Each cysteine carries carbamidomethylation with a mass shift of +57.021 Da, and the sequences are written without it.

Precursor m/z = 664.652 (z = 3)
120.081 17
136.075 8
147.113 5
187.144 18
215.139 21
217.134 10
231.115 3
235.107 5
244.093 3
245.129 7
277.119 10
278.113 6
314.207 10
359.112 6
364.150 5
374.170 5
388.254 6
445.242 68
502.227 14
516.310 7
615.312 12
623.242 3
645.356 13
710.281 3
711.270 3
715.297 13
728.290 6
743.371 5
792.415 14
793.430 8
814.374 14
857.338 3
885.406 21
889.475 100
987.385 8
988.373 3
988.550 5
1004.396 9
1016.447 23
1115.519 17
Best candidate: YNESFSFEVPFEQIQK
Certainty: confident, 99%
Runners-up: none found
Monoisotopic mass: 1990.9313 Da
Protein: Synaptotagmin-1 (SYT1, P21579)
Location: 340-355
Organism: Homo sapiens
What each peak is:
120.081 17 imm. F
136.075 8 imm. Y
147.113 5 y1
187.144 18 unknown
215.139 21 unknown
217.134 10 int. PF-CO
231.115 3 unknown
235.107 5 int. SF
244.093 3 int. NE
245.129 7 int. PF
277.119 10 int. FE
278.113 6 b2
314.207 10 unknown
359.112 6 unknown
364.150 5 int. ESF
374.170 5 int. PFE
388.254 6 y3
445.242 68 y7^2+
502.227 14 int. PFEQ
516.310 7 y4
615.312 12 int. PFEQI
623.242 3 b5-H2O
645.356 13 y5
710.281 3 b6-H2O
711.270 3 unknown
715.297 13 unknown
728.290 6 b6
743.371 5 int. PFEQIQ
792.415 14 y6
793.430 8 unknown
814.374 14 unknown
857.338 3 b7-H2O
885.406 21 unknown
889.475 100 y7
987.385 8 unknown
988.373 3 unknown
988.550 5 y8
1004.396 9 b8
1016.447 23 unknown
1115.519 17 unknown
Another precursor seems to contribute: TLVMAVYDFDR [z=2] - b2 at 215.139; b3 at 314.207; y6 at 814.374; y7 at 885.406; y8 at 1016.447; y9 at 1115.519

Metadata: Species: Homo sapiens. Peptide fragmentation: HCD.